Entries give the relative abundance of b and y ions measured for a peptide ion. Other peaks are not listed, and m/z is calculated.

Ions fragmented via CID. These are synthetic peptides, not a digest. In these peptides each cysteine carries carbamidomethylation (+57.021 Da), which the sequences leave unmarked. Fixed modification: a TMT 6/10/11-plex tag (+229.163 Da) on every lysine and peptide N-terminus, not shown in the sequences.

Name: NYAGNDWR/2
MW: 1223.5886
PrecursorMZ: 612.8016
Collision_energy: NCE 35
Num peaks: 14
175.119 1 y1
344.213 7 b1
359.667 2 y6++
361.198 70 y2
507.276 4 b2
578.314 3 b3
590.268 2 y4
635.335 1 b4
647.290 1 y5
718.327 2 y6
749.378 2 b5
864.405 100 b6
881.390 2 y7
1050.484 3 b7

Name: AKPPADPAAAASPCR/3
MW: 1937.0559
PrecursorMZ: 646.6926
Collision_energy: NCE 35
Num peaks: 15
329.736 3 b2++
462.308 2 b5++
519.821 100 b6++
590.271 2 y5
603.866 4 b8++
639.385 2 b9++
658.465 2 b2
661.309 2 y6
674.903 2 b10++
732.346 2 y7
753.938 2 b12++
819.435 1 y14++
882.479 2 b14++
900.436 42 y9
1038.635 1 b6

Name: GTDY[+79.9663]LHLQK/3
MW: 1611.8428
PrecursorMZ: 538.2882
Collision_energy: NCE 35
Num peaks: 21
188.642 2 y1++
252.671 1 y2++
287.192 1 b1
309.213 3 y3++
376.276 44 y1
377.742 26 y4++
388.239 8 b2
434.284 3 y5++
498.723 100 b6++
503.266 31 b3
504.334 96 y2
555.265 13 b7++
555.799 67 y6++
613.313 3 y7++
617.418 69 y3
619.294 29 b8++
663.836 3 y8++
746.296 9 b4
754.477 6 y4
859.380 24 b5
996.439 2 b6